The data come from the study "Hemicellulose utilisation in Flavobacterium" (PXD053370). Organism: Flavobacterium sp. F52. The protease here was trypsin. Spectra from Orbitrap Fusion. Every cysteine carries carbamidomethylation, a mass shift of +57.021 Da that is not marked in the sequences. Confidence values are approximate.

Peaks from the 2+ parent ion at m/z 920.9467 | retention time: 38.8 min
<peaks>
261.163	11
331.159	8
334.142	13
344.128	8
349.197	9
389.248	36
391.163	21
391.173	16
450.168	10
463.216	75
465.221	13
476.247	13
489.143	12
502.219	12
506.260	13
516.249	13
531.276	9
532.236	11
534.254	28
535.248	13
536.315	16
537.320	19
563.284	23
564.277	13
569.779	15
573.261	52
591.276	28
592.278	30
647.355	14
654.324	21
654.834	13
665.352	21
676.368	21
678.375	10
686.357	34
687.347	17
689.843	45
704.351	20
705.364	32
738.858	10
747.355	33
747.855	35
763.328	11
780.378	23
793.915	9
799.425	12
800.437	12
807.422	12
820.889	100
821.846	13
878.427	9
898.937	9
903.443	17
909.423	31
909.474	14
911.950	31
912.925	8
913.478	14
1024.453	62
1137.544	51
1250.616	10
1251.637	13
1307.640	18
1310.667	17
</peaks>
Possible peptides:
* SLFDAGLIDEDEFKNK, 99%
PTMs: none
Molecular formula: C82H125N19O29
Mass error: -5.5 ppm
Explained intensity: 61%
Backbone bonds with an ion: 12 of 15
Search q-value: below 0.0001
Precursor neutral mass: 1839.879 Da
Order not shown by the fragments: S1-L2, K14-K16
Labelled peaks:
| m/z | ion |
|---|---|
| 820.889 | y14++ |
| 463.216 | b4 |
| 1024.453 | y8 |
| 573.261 | b6-H2O |
| 1137.544 | y9 |
| 689.843 | y12++ |
| 389.248 | y3 |
| 747.855 | y13++ isotope |
| 686.357 | b7-H2O |
| 747.355 | y13++ |
| 909.423 | y7 |
| 911.950 | precursor-H2O++ |
| 591.276 | b6 |
| 534.254 | b5 |
| 780.378 | y6 |
| 665.352 | y5 |
| 654.324 | y11++ |
| 704.351 | b7 |
| 1307.640 | y11 |
| 536.315 | y4 |
| 647.355 | y5-H2O |
| 506.260 | a5 |
| 516.249 | b5-H2O |
| 489.143 | internal DEDE |
| 799.425 | b8-H2O |
| 1250.616 | y10 |